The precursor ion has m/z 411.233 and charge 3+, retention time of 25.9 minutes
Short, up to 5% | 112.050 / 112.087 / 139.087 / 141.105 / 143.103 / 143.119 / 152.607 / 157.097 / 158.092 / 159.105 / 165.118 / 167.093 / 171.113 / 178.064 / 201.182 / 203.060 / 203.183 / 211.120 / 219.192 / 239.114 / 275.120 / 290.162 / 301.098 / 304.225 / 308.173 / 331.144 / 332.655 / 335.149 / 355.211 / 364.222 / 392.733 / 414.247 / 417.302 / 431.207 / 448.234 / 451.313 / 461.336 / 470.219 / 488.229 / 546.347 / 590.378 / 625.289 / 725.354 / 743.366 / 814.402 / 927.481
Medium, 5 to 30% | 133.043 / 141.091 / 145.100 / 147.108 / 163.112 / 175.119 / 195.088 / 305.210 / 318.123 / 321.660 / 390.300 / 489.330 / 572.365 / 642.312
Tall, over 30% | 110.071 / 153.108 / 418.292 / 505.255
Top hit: [iTRAQ8plex]-IATHGLC[Carbamidomethyl]R (0.99)
PTMs: an iTRAQ 8-plex tag on the N-terminus and carbamidomethylation on C7 | Molecular formula: C45[13C]7H90N17[15N]O14S | Theoretical neutral mass: 1230.6810 Da | Explained intensity: 74% | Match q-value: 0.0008 | Precursor neutral mass: 1230.677 Da | Residues the ladder does not order: none
Annotated peaks:
ion	m/z
imm. H	110.071
imm. R-NH3	112.087
imm. C(cam)	133.043
internal GL-CO	143.119
y1-NH3	158.092
internal HG-CO	167.093
internal GL	171.113
y1	175.119
internal HG	195.088
internal TH-CO	211.120
internal TH	239.114
intact tag	305.210
internal HGL	308.173
y2-NH3	318.123
y5 2+	321.660
internal GLC[Carbamidomethyl]	331.144
y2	335.149
b4 2+	364.222
a1	390.300
b5 2+	392.733
b1	418.292
y3-NH3	431.207
y3	448.234
a2	461.336
y4-NH3	488.229
b2	489.330
y4	505.255
b3-H2O	572.365
b3	590.378
y5-NH3	625.289
y5	642.312
y6-H2O	725.354
y6	743.366
y7	814.402

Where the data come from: The origin of the sample is Capra hircus. Sample details: strain: Anhui white goat; material: ovary; itraq mix: prepubertal and pubertal ovaries. The peptides come from proteins digested with trypsin. Instrument of acquisition: Q Exactive HF.